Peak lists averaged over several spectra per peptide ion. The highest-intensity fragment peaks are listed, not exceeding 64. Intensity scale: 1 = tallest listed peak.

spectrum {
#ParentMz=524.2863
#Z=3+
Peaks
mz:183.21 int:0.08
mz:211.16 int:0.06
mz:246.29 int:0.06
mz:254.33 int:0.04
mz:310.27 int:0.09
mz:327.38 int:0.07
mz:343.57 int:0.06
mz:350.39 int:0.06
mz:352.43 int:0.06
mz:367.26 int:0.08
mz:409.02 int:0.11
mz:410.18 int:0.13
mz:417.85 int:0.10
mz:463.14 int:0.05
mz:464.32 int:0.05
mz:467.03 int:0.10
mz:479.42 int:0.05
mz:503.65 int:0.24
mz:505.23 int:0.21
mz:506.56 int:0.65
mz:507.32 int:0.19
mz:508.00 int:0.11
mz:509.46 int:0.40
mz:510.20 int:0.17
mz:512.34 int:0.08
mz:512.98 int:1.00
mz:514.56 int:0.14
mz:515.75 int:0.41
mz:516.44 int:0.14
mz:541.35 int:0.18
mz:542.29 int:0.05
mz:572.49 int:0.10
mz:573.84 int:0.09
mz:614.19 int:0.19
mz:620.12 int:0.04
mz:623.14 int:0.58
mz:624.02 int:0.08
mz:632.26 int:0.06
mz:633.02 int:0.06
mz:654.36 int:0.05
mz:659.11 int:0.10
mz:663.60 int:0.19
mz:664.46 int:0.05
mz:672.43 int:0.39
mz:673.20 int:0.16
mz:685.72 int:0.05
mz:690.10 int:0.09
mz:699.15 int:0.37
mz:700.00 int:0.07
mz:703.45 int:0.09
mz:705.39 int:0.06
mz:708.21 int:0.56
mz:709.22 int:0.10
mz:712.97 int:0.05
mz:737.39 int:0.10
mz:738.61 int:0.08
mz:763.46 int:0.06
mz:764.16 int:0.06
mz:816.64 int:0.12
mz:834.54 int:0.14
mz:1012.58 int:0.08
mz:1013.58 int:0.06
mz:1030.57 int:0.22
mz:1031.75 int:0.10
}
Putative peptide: K[+28.0313]LGTIEHMC[+57.0215]QVVK
Confidence in the match: probable
Modified residues: dimethylation on K1 and carbamidomethylation on C9
Explained intensity: 27%
Bond coverage: 6 of 12
Source protein: Peroxisomal nicotinamide adenine dinucleotide carrier (PXN, O04200)
Order taken from the database: L2-G3, E6-V11
Peak labels:
- y2+, 246.29
- b3-NH3+, 310.27
- y8++, 515.75
- b5+, 541.35
- b5+ isotope, 542.29
- y9++, 572.49
- y10++, 623.14
- b11-H2O++, 654.36
- b11++, 663.60
- y12++, 708.21
- b12++, 712.97
- y8+, 1030.57
- y8+ isotope, 1031.75

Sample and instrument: Organism of origin: Arabidopsis thaliana. Fragmentation was carried out by CID. Expect fragment mass errors of up to 0.5 m/z.